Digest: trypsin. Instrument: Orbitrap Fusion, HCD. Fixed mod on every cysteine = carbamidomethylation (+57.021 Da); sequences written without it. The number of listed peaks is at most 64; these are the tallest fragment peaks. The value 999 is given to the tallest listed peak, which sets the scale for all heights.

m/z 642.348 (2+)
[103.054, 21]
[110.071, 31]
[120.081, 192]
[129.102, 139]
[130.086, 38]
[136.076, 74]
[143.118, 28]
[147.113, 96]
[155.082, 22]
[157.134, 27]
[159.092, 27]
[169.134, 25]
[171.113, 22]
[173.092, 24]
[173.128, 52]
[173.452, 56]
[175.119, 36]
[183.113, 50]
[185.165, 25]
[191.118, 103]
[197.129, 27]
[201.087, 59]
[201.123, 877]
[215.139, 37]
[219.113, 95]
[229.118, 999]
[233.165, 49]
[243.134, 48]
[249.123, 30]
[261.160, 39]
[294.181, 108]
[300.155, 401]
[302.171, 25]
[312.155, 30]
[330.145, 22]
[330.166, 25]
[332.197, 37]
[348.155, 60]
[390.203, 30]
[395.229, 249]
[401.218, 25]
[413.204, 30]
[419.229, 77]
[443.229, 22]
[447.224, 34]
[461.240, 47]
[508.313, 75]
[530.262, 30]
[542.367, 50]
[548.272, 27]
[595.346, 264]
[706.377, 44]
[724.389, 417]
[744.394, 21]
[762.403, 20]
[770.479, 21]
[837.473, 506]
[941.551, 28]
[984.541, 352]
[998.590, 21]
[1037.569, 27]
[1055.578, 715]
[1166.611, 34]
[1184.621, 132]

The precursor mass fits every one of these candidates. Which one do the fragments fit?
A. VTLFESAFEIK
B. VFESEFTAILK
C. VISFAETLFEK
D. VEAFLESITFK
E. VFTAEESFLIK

(D)
Matched fragment ions of the b and y series: 3 for A, 3 for B, 3 for C, 13 for D and 5 for E.

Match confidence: 99%
Peaks accounted for: 147.113 -> y1; 294.181 -> y2; 395.229 -> y3; 508.313 -> y4; 595.346 -> y5; 724.389 -> y6; 837.473 -> y7; 984.541 -> y8; 1055.578 -> y9; 1184.621 -> y10; 229.118 -> b2; 300.155 -> b3; 447.224 -> b4; 129.102 -> y1-H2O; 130.086 -> y1-NH3; 706.377 -> y6-H2O; 1037.569 -> y9-H2O; 1166.611 -> y10-H2O; 201.123 -> a2; 419.229 -> a4; 173.092 -> internal-EA-CO; 191.118 -> internal-AF-CO; 197.129 -> internal-IT-H2O; 201.087 -> internal-EA; 215.139 -> internal-IT; 219.113 -> internal-AF; 233.165 -> internal-FL-CO; 243.134 -> internal-LE; 249.123 -> internal-TF; 261.160 -> internal-FL; 302.171 -> internal-SIT; 312.155 -> internal-LES-H2O; 330.145 -> internal-EAF-H2O; 330.166 -> internal-LES; 332.197 -> internal-AFL; 348.155 -> internal-EAF; 390.203 -> internal-FLE; 461.240 -> internal-EAFL; 120.081 -> imm(F)